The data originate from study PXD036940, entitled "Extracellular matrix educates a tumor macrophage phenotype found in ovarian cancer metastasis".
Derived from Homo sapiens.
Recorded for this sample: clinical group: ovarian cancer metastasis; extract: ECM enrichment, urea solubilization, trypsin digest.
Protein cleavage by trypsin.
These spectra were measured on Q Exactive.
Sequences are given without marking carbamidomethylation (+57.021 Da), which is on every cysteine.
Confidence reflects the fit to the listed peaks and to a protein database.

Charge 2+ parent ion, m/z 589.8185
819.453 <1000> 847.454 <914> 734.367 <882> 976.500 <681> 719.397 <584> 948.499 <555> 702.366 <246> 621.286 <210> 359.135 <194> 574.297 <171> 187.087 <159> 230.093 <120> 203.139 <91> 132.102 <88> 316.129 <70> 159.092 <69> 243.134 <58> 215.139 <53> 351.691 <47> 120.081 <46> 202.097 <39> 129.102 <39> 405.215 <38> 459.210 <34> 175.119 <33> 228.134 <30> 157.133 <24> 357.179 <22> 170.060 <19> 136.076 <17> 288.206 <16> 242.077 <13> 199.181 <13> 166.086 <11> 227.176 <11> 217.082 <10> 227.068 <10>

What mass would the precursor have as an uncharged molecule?
Evaluating 2 × (m/z − 1.00728) gives 1177.622 Da.

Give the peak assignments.
* 132.102 = y1 +I
* 203.139 = y2 +A
* 405.215 = b3 +KFE
* 621.286 = b5 +SE
* 734.367 = b6 +I
* 847.454 = b7 +L
* 976.500 = b8 +E
* 948.499 = a8
* 199.181 = int(IL-CO)
* 215.139 = int(EI-CO)
* 217.082 = int(ES)
* 227.176 = int(IL)
* 243.134 = int(EI)
* 459.210 = int(ESEI)
* 120.081 = imm(F)

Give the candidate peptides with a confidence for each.
KFESEILEAI (99%)

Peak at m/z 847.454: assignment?
You are looking at b7 at m/z 847.454, which corresponds to the first 7 residues (KFESEIL), charge 1+.

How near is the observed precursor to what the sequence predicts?
Calculation gives m/z 589.8188, hence an error of -0.5 ppm.

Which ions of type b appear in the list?
b3, b5, b6, b7 and b8.